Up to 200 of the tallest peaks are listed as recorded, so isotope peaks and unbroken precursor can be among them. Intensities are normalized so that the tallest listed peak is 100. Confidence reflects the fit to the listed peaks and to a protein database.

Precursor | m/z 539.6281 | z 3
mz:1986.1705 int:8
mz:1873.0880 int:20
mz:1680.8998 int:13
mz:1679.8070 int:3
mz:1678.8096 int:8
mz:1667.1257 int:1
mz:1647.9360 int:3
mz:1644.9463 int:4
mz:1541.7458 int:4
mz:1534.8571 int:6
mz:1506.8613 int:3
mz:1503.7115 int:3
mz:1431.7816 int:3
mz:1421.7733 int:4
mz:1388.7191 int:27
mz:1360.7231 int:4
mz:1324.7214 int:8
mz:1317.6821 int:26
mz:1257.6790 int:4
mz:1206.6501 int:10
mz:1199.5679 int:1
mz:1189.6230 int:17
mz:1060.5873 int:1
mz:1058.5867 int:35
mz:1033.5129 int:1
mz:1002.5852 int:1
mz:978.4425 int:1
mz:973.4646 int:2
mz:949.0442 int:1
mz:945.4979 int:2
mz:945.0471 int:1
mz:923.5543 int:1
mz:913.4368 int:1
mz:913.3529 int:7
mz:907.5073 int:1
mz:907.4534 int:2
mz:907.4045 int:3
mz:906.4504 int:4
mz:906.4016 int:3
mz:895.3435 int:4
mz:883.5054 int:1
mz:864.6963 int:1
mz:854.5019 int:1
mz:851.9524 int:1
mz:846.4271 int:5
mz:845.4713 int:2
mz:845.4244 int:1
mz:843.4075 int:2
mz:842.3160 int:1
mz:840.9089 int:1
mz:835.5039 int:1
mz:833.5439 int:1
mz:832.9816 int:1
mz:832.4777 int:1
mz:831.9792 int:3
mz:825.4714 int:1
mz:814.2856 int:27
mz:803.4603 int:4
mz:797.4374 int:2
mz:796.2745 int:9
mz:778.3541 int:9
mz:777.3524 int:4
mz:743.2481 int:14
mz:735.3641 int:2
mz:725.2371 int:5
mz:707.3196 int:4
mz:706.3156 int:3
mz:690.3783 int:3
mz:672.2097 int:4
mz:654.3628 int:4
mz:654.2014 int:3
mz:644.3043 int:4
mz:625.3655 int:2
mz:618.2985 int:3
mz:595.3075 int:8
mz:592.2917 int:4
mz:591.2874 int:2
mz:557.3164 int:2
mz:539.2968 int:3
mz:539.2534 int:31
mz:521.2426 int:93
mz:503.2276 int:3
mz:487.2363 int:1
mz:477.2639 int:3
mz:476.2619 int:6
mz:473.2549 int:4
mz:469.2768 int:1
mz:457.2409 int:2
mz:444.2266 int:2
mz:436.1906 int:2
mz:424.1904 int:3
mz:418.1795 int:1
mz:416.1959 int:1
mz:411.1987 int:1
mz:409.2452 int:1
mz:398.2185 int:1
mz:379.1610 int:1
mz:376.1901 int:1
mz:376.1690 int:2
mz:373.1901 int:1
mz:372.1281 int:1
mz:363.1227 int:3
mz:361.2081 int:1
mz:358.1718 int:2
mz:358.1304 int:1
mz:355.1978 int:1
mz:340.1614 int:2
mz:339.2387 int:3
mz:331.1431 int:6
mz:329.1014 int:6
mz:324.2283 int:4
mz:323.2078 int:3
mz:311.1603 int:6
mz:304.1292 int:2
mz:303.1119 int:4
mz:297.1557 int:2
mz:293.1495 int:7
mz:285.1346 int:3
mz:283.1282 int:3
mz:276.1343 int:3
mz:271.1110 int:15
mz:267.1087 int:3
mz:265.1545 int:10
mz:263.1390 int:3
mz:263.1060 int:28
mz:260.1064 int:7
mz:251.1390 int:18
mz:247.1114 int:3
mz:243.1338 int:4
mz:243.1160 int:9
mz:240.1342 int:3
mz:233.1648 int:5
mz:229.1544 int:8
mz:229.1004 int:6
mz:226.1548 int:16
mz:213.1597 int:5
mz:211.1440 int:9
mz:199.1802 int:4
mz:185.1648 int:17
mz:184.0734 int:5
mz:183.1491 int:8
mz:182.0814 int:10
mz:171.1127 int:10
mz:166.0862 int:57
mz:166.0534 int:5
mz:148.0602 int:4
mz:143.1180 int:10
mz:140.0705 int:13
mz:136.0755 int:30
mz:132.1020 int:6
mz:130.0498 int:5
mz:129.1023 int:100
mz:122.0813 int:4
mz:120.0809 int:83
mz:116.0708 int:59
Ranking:
- KMRM[+15.9949]ATPLLMQALP - 50%
- KM[+15.9949]RMATPLLMQALP - 40%
The site of the modification is ambiguous.
Protein: HLA class II histocompatibility antigen gamma chain (CD74, P04233)
Annotation (first sequence): 116.07 is y1 | 1058.59 is b9 | 1388.72 is b12 | 1317.68 is b11 | 1189.62 is b10 | 211.14 is y2-H2O | 243.12 is b2-NH3 | 1324.72 is b12-CH4SO | 229.15 is y2 | 1360.72 is a12 | 473.25 is b8++ | 735.36 is b6 | 945.50 is b8
Likely also present: VILFHETLYQKADDGRPF/4 at m/z 538.03, with 166.09 is y1 | 213.16 is b2 | 263.14 is y2 | 476.26 is y4 | 591.29 is y5 | 706.32 is y6 | 777.35 is y7

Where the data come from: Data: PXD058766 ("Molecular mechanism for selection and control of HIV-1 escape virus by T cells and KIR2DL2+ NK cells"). Species listed for the study: Homo sapiens and Human immunodeficiency virus 1. The study examines how HLA-C*12:02-restricted CD8+ T cells select an HIV-1 Pol escape mutant (PolV472A) and how KIR2DL2+ NK cells recognise cells infected with it. HLA class I immunopeptidomes were profiled from CD4.221-C*12:02 cells infected with wild-type NL4-3 or the PolV472A mutant virus, each sample split into odd and even HPLC fraction pools. Recorded for this sample: strain: CD4.221-C*12:02; material: B lymphoblastoid cells; treatment: HIV-1 NL4-3 PolV472A infection; genotype: virus Pol V472A mutant; time: 3 days post infection; extract: HLA class I peptides (W6/32 immunoprecipitation); fraction: even fraction pool. Digestion enzyme: none used. Analysis was carried out on Q Exactive HF.